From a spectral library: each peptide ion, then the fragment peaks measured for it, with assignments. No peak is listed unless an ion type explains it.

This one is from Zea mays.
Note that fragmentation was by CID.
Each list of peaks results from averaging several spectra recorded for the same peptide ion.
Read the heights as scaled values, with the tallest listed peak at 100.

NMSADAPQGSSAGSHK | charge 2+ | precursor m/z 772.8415
1299.578 | 16 (y14)
1212.547 | 15 (y13)
1141.509 | 23 (y12)
1124.496 | 2 (y12-NH3)
1117.448 | 4 (b12)
1099.420 | 3 (b12-H2O)
1026.486 | 23 (y11)
959.370 | 2 (b10)
955.445 | 100 (y10)
941.378 | 2 (b10-H2O)
937.437 | 6 (y10-H2O)
858.398 | 11 (y9)
841.365 | 3 (y9-NH3)
840.382 | 3 (y9-H2O)
815.325 | 3 (b8)
798.286 | 2 (b8-NH3)
764.828 | 21 (precursor-NH3++ isotope)
764.321 | 19 (precursor-NH3++)
763.828 | 10 (precursor-H2O++)
730.339 | 17 (y8)
715.813 | 5 (y15++)
707.299 | 3 (y15-NH3++)
706.823 | 3 (y15-H2O++)
673.312 | 6 (y7)
650.288 | 22 (y14++)
606.771 | 5 (y13++)
590.216 | 20 (b6)
586.289 | 7 (y6)
573.192 | 13 (b6-NH3)
572.206 | 10 (b6-H2O)
562.257 | 3 (y12-H2O++)
519.178 | 8 (b5)
514.249 | 5 (y11++ isotope)
513.739 | 5 (y11++)
502.152 | 2 (b5-NH3)
478.232 | 9 (y10++)
469.223 | 3 (y10-H2O++)
428.214 | 2 (y4)
404.158 | 2 (b4)
386.144 | 3 (b4-H2O)
371.199 | 4 (y3)
345.137 | 3 (int SADA)
333.123 | 12 (b3)
315.110 | 3 (b3-H2O)
246.085 | 21 (b2)
218.093 | 7 (a2)
186.082 | 2 (int QG)
Match probability: 99%

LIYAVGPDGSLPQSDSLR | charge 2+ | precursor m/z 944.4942
1427.700 | 12 (y14)
1328.627 | 66 (y13)
1271.606 | 43 (y12)
1174.551 | 5 (y11)
1086.568 | 12 (b11)
1068.561 | 10 (b11-H2O)
1059.529 | 18 (y10)
1002.508 | 11 (y9)
973.492 | 12 (b10)
935.472 | 15 (precursor-H2O++)
915.479 | 18 (y8)
831.400 | 49 (y16++)
829.435 | 6 (b8)
822.396 | 5 (y16-H2O++)
802.394 | 100 (y7)
749.871 | 28 (y15++)
714.349 | 31 (y14++)
705.344 | 6 (y6)
664.816 | 25 (y13++)
636.307 | 15 (y12++)
617.356 | 54 (b6)
589.365 | 18 (a6)
577.284 | 12 (y5)
560.336 | 79 (b5)
532.341 | 26 (a5)
461.268 | 90 (b4)
447.253 | 35 (int IYAV)
433.273 | 11 (a4)
390.232 | 40 (b3)
375.233 | 9 (y3)
348.185 | 8 (int IYA)
334.168 | 14 (int YAV)
227.170 | 7 (b2)
Match probability: 99%

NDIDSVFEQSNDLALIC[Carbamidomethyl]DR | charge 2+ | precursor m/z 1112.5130
1304.619 | 12 (y11)
1176.562 | 25 (y10)
1103.990 | 61 (precursor-NH3++)
1089.508 | 11 (y9)
1048.455 | 13 (b9)
932.922 | 14 (y16-NH3++)
920.397 | 15 (b8)
860.453 | 9 (y7)
791.348 | 15 (b7)
747.363 | 24 (y6)
676.332 | 49 (y5)
644.285 | 20 (b6)
626.268 | 50 (b6-H2O)
563.256 | 100 (y4)
545.214 | 18 (b5)
450.169 | 77 (y3)
Match probability: 99%